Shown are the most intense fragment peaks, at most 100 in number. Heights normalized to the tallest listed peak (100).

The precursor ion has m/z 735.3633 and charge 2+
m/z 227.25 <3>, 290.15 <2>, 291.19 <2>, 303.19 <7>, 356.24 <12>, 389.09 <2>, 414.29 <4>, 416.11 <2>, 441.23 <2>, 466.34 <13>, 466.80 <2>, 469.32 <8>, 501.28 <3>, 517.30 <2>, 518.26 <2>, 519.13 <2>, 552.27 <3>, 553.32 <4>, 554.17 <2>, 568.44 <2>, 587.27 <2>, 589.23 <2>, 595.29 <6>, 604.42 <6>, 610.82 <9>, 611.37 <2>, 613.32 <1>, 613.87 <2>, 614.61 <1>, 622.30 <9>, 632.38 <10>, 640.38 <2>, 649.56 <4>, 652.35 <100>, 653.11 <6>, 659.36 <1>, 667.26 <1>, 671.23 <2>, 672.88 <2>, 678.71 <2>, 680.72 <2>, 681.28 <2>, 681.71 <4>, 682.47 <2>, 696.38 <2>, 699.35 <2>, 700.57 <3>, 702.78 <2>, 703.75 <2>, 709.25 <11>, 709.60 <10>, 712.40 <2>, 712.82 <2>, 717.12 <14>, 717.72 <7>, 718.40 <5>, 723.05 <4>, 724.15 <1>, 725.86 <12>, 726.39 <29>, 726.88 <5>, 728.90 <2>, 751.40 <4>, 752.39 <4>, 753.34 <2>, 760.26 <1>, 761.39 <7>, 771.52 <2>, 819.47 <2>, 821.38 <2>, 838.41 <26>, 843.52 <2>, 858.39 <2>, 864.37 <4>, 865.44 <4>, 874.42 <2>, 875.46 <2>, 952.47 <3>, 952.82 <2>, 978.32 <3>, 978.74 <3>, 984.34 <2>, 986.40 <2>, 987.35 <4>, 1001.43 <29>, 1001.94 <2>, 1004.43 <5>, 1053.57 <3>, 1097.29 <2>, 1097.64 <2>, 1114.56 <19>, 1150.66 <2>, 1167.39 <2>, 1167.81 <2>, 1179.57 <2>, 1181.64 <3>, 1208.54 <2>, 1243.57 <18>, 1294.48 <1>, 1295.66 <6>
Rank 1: IIELYENEYQR
Confidence: almost certain, 99%
Not ruled out: none
Elemental formula: C66H100N16O22
Theoretical neutral mass: 1468.7198 Da
Precursor mass error: -5.3 ppm
Share of listed intensity explained: 41%
Backbone bonds with an ion: 9 of 10
Taxon: Prymnesium parvum
Residues whose order the peaks leave open: none
Annotation: b2 (227.25), y2 (303.19), b3 (356.24), y3 (466.34), b4 (469.32), y7²⁺ (501.28), y4 (595.29), a5 (604.42), y9²⁺ (622.30), b5 (632.38), y5 (709.25), parent-H2O²⁺ (726.39), b6 (761.39), y6-NH3 (821.38), y6 (838.41), y7 (1001.43), b8 (1004.43), y8 (1114.56), y9 (1243.57), b10 (1295.66)

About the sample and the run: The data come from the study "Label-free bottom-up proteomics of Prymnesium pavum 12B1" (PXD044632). Source organism: Prymnesium parvum. Experimental condition: strain: 12B1; material: lyophilized cell pellet; extract: tryptic peptides (urea/SDS lysate). The protein sample was treated with trypsin for digestion. Instrument = Orbitrap Fusion; fragmentation = CID. The fragment scans are low resolution (about ±0.5 m/z).